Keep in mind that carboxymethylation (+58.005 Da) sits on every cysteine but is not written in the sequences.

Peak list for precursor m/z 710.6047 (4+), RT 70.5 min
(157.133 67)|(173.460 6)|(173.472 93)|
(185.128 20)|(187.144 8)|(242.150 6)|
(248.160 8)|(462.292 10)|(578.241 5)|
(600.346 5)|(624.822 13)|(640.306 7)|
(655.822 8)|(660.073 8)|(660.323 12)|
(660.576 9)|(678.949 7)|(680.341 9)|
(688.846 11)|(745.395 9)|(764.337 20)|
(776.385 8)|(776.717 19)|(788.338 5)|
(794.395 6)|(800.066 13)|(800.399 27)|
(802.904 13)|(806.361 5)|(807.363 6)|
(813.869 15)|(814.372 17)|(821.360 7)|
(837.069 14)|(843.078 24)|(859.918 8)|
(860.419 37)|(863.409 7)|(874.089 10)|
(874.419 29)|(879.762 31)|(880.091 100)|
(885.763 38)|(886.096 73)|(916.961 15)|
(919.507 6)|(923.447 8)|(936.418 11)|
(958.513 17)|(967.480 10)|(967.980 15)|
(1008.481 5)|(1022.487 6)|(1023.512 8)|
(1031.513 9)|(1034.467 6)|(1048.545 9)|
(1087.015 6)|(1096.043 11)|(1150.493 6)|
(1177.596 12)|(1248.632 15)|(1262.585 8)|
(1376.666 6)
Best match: ALQEAHQQTLDDLQAEEDKVN[Deamidated]TLTK [95%]
Chemical formula: C119H195N33O47 | Mass error: +0.5 ppm | Explained intensity: 49% | Measured neutral mass: 2838.390 Da | Residues whose order the peaks leave open: H6-Q7, D18-N21, T22-L23, T24-K25
Peak labels: 157.133 a2 | 185.128 b2 | 248.160 y2 | 462.292 y4 | 624.822 y11 2+ | 680.341 y12-NH3 2+ | 688.846 y12 2+ | 745.395 y13 2+ | 776.385 y20 3+ | 776.717 y20 3+ isotope | 794.395 y14-NH3 2+ | 800.066 y21 3+ | 800.399 y21 3+ isotope | 802.904 y14 2+ | 843.078 y22 3+ | 860.419 y15 2+ | 885.763 y23 3+ | 886.096 y23 3+ isotope | 916.961 y16 2+ | 919.507 y8 | 923.447 y24 3+ | 967.480 y17 2+ | 967.980 y17 2+ isotope | 1031.513 y18 2+ | 1048.545 y9 | 1087.015 y19-NH3 2+ | 1177.596 y10 | 1248.632 y11 | 1376.666 y12

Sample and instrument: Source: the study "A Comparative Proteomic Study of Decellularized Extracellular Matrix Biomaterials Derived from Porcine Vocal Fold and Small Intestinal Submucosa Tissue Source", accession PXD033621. Sampled organism(s): Sus scrofa. The digestion used trypsin. What were the spectra measured on? Orbitrap Fusion.